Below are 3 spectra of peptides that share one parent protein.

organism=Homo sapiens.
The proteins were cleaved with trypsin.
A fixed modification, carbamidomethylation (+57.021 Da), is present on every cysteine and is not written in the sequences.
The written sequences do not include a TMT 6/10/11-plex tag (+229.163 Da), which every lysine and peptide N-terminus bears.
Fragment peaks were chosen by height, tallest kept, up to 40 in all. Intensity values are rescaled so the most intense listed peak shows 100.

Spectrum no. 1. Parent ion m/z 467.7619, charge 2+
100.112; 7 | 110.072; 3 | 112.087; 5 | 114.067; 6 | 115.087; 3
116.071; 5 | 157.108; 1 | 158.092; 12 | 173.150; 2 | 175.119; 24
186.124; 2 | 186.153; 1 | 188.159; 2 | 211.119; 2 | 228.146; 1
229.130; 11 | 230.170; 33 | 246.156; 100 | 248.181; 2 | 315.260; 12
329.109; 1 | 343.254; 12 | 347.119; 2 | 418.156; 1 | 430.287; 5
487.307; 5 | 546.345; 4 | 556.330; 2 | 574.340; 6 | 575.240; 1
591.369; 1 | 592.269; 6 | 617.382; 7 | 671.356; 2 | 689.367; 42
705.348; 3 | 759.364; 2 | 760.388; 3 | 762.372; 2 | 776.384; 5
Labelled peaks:
| m/z | ion |
|---|---|
| 112.087 | imm(R-NH3) |
| 157.108 | y1-H2O |
| 158.092 | y1-NH3 |
| 175.119 | y1 |
| 228.146 | y2-H2O |
| 229.130 | y2-NH3 |
| 230.170 | whole tag |
| 246.156 | y2 |
| 315.260 | a1 |
| 343.254 | b1 |
| 347.119 | SGSD internal |
| 430.287 | b2 |
| 487.307 | b3 |
| 546.345 | a4 |
| 556.330 | b4-H2O |
| 574.340 | b4 |
| 575.240 | y6-NH3 |
| 592.269 | y6 |
| 671.356 | b5-H2O |
| 689.367 | b5 |
Putative peptide: ISGSDAR
Reliability: firm, 99%

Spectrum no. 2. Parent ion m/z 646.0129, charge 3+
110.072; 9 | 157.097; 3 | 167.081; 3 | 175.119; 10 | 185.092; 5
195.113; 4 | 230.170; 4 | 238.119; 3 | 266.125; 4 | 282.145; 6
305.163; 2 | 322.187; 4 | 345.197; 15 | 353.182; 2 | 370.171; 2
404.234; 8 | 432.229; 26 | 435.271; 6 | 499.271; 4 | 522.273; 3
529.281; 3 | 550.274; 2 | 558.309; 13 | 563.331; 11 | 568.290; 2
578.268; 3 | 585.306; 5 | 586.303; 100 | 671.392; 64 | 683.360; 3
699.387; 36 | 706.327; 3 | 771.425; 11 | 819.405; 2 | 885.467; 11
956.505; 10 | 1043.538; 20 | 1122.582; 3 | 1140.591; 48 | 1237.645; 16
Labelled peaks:
| m/z | ion |
|---|---|
| 110.072 | imm(H) |
| 157.097 | SP-CO internal |
| 167.081 | SP-H2O internal |
| 175.119 | y1 |
| 185.092 | SP internal |
| 195.113 | PP internal |
| 230.170 | whole tag |
| 266.125 | HQ internal |
| 282.145 | PPS internal |
| 305.163 | y2-NH3 |
| 322.187 | y2 |
| 345.197 | b1 |
| 353.182 | PPSA internal |
| 370.171 | PSAN internal |
| 404.234 | a2 |
| 432.229 | b2 |
| 435.271 | y3 |
| 522.273 | y9^2 |
| 529.281 | b3 |
| 558.309 | a4 |
| 563.331 | y4 |
| 568.290 | b4-H2O |
| 578.268 | PSANAH internal |
| 586.303 | b4 |
| 671.392 | a5 |
| 683.360 | y5-NH3 |
| 699.387 | b5 |
| 771.425 | y6 |
| 885.467 | y7 |
| 956.505 | y8 |
| 1043.538 | y9 |
| 1122.582 | y10-H2O |
| 1140.591 | y10 |
| 1237.645 | y11 |
Putative peptide: DSPGIPPSANAHQLFR
Reliability: firm, 99%

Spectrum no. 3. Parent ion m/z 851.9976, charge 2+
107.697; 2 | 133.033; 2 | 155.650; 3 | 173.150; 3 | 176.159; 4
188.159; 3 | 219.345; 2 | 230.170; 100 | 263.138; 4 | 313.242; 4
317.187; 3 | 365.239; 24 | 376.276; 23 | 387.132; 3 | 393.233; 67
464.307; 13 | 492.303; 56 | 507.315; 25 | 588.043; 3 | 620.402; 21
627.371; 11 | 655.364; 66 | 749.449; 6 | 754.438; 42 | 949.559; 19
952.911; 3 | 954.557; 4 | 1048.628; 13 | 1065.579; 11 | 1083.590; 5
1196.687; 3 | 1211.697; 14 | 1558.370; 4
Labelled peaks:
| m/z | ion |
|---|---|
| 230.170 | whole tag |
| 263.138 | VY internal |
| 365.239 | a1 |
| 376.276 | y1 |
| 393.233 | b1 |
| 464.307 | a2 |
| 492.303 | b2 |
| 507.315 | y2 |
| 620.402 | y3 |
| 627.371 | a3 |
| 655.364 | b3 |
| 749.449 | y4 |
| 754.438 | b4 |
| 949.559 | y6 |
| 954.557 | b6 |
| 1048.628 | y7 |
| 1065.579 | b7-H2O |
| 1083.590 | b7 |
| 1196.687 | b8 |
| 1211.697 | y8 |
Putative peptide: YVYVVTELMK
Reliability: firm, 99%

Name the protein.
Ribosomal protein S6 kinase alpha-3 (RPS6KA3, P51812).

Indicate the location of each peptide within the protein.
ISGSDAR (88-94), DSPGIPPSANAHQLFR (368-383), YVYVVTELMK (488-497).

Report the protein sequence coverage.
Coverage 4% (33/740 residues).